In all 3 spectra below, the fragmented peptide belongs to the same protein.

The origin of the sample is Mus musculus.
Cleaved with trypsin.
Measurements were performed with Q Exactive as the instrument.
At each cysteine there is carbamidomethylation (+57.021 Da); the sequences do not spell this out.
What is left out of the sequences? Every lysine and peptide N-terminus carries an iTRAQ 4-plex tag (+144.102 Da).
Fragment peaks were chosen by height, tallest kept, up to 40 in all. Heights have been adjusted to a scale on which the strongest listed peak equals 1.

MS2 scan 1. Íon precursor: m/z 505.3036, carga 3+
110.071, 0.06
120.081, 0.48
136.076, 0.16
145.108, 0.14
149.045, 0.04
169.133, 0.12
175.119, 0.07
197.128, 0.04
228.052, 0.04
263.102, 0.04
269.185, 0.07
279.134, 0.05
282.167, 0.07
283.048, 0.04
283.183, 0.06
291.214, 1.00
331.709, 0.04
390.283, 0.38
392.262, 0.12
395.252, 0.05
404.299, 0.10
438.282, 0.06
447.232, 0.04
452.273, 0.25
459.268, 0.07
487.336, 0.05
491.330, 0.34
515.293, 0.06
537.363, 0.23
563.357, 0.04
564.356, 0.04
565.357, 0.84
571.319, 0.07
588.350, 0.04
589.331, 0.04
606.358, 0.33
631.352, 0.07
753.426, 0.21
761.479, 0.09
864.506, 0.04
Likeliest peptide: HLGLPVFN[Deamidated]TVK - confident
Interpreted peaks:
291.21,y_1
565.36,b_4
120.08,F immonium
390.28,y_2
491.33,y_3
606.36,y_4
452.27,b_3
537.36,a_4
753.43,y_5
145.11,tag ion
169.13,int. PV-CO
761.48,b_6
282.17,b_1
283.18,b_4^2+
110.07,H immonium
395.25,b_2
197.13,int. PV
331.71,b_5^2+
588.35,y_4-H2O
589.33,y_4-NH3
263.10,int. FN[Deamidated]

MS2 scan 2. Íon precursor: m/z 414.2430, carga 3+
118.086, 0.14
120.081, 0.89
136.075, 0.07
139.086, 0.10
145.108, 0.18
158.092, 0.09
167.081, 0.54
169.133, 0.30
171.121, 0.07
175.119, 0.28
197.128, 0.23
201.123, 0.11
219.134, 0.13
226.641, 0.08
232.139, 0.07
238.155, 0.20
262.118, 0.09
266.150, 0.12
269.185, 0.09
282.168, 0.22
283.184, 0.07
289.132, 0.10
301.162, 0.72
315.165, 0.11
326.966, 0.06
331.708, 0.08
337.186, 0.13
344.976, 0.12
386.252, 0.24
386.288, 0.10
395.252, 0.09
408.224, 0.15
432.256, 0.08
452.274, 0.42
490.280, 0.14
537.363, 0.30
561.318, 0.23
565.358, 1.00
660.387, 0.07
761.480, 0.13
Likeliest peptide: HLGLPVFNTV - confident
Interpreted peaks:
565.36,b_4
120.08,F immonium
452.27,b_3
169.13,int. PV-CO
537.36,a_4
197.13,int. PV
282.17,b_1
145.11,tag ion
118.09,y_1
761.48,b_6
219.13,y_2
315.17,y_3-H2O
201.12,y_2-H2O
395.25,b_2
262.12,int. FN
226.64,b_3^2+
331.71,b_5^2+
283.18,b_4^2+

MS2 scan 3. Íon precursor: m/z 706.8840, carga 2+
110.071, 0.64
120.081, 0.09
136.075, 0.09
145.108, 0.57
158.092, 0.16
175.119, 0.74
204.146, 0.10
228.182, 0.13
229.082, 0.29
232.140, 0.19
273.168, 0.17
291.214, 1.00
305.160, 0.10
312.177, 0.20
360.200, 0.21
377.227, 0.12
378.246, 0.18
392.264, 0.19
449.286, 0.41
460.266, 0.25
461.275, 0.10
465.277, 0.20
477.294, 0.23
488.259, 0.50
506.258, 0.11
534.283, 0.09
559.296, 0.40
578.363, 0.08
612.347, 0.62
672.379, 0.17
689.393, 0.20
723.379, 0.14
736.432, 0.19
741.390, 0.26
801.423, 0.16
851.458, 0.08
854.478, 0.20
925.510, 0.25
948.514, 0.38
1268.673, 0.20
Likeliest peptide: SQQALEYGTK - confident
Interpreted peaks:
291.21,y_1
612.35,y_4
145.11,tag ion
488.26,b_3
449.29,y_3
559.30,b_4
741.39,y_5
460.27,a_3
925.51,y_7
360.20,b_2
854.48,y_6
232.14,b_1
392.26,y_2
672.38,b_5
801.42,b_6
723.38,y_5-H2O
204.15,a_1
136.08,Y immonium

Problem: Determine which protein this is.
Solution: Succinate--CoA ligase [ADP/GDP-forming] subunit alpha, mitochondrial (Suclg1, Q9WUM5).

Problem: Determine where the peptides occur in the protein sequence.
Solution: SQQALEYGTK (72-81), HLGLPVFNTV (95-104), HLGLPVFNTVK (95-105).

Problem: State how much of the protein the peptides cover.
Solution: 6%, that is 21 of 346 residues.